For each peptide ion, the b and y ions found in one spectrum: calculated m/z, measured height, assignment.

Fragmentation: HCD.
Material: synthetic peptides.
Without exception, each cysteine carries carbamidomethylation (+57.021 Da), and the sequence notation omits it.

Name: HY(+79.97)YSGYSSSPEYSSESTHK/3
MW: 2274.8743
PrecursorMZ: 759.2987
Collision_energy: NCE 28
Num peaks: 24
147.113 2 y1
284.172 2 y2
381.096 9 b2
426.142 10 b6²⁺
469.658 14 b7²⁺
469.714 3 y8²⁺
472.251 8 y4
544.159 3 b3
582.762 100 y10²⁺
601.294 3 y5
626.278 16 y11²⁺
631.191 3 b4
669.794 2 y12²⁺
688.213 18 b5
688.326 11 y6
713.310 2 y13²⁺
775.358 29 y7
851.276 32 b6
1025.340 5 b8
1067.464 14 y9
1112.372 18 b9
1164.517 71 y10
1251.549 5 y11
1338.467 10 b11

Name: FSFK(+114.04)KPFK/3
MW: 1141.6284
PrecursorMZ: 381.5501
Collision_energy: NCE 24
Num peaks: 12
147.113 7 y1
196.121 2 y3²⁺
235.108 13 b2
294.181 4 y2
381.237 6 y5²⁺
391.234 16 y3
454.771 39 y6²⁺
498.287 100 y7²⁺
519.329 9 y4
624.314 1 b4
761.467 9 y5
849.462 3 b6

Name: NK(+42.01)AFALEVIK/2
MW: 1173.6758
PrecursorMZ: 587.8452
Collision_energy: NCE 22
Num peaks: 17
147.113 9 y1
260.197 11 y2
285.156 84 b2
356.193 25 b3
359.265 4 y3
488.308 7 y4
503.261 10 b4
530.824 12 y9²⁺
574.298 4 b5
601.392 8 y5
672.429 21 y6
687.382 3 b6
816.425 3 b7
819.497 45 y7
890.535 100 y8
915.493 8 b8
1028.578 5 b9

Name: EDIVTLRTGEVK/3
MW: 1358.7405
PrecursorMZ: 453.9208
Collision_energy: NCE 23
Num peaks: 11
147.113 3 y1
245.077 3 b2
246.181 6 y2
345.201 2 y6²⁺
401.743 12 y7²⁺
432.245 2 y4
452.267 100 y8²⁺
501.801 58 y9²⁺
533.293 1 y5
558.343 14 y10²⁺
615.856 4 y11²⁺

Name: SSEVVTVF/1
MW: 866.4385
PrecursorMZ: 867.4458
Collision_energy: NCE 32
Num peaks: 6
175.071 9 b2
265.155 9 y2
304.114 78 b3
403.182 100 b4
502.251 18 b5
603.298 13 b6

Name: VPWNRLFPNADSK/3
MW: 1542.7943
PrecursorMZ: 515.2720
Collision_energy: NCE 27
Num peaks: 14
147.113 4 y1
197.128 8 b2
234.145 52 y2
316.156 12 y6²⁺
457.256 8 b7²⁺
534.252 4 y5
581.304 17 y10²⁺
631.305 31 y6
655.836 15 b11²⁺
674.344 77 y11²⁺
722.870 100 y12²⁺
766.436 2 b6
778.373 2 y7
913.504 8 b7

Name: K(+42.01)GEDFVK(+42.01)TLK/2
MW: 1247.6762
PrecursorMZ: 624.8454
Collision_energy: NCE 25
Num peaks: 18
147.113 30 y1
228.134 66 b2
260.197 24 y2
357.177 73 b3
361.245 58 y3
472.204 44 b4
495.251 4 b8²⁺
531.350 67 y4
619.272 21 b5
630.419 50 y5
718.341 22 b6
777.487 57 y6
888.446 27 b7
892.514 88 y7
989.494 11 b8
1021.556 78 y8
1078.578 100 y9
1102.578 12 b9

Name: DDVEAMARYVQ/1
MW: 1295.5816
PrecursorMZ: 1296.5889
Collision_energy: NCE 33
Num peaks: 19
147.076 5 y1
231.061 2 b2
246.145 3 y2
330.130 9 b3
409.208 2 y3
459.172 15 b4
530.209 31 b5
565.309 7 y4
636.346 7 y5
661.250 15 b6
732.287 10 b7
767.387 5 y6
838.424 45 y7
888.388 23 b8
967.467 3 y8
1051.451 9 b9
1066.535 100 y9
1150.520 19 b10
1181.562 46 y10